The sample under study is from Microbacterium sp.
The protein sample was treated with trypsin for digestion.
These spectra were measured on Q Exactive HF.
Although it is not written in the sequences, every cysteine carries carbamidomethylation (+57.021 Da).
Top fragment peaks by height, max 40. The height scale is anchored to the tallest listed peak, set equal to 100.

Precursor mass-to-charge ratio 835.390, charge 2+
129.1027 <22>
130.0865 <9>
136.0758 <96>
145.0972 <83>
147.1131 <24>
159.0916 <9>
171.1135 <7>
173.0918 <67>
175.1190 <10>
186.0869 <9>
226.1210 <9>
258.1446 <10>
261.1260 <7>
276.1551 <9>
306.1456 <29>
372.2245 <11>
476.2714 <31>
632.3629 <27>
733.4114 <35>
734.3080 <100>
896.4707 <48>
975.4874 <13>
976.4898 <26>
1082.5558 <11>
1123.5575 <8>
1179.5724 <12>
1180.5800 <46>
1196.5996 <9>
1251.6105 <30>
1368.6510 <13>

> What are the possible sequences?
TAEGDNWYTGVSLEK
Probability: 0.99

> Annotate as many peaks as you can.
y(1)-H2O 129.1027
y(1)-NH3 130.0865
imm(Y) 136.0758
a(2) 145.0972
y(1) 147.1131
imm(W) 159.0916
b(2) 173.0918
y(2)-H2O 258.1446
y(2) 276.1551
y(4) 476.2714
y(6) 632.3629
y(7) 733.4114
y(8) 896.4707
y(9) 1082.5558
y(10)-NH3 1179.5724
y(10) 1196.5996
y(12) 1368.6510

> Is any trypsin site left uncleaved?
No missed cleavages.

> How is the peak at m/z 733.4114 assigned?
What appears at m/z 733.4114 is y(7), namely the last 7 residues (TGVSLEK), charge 1+.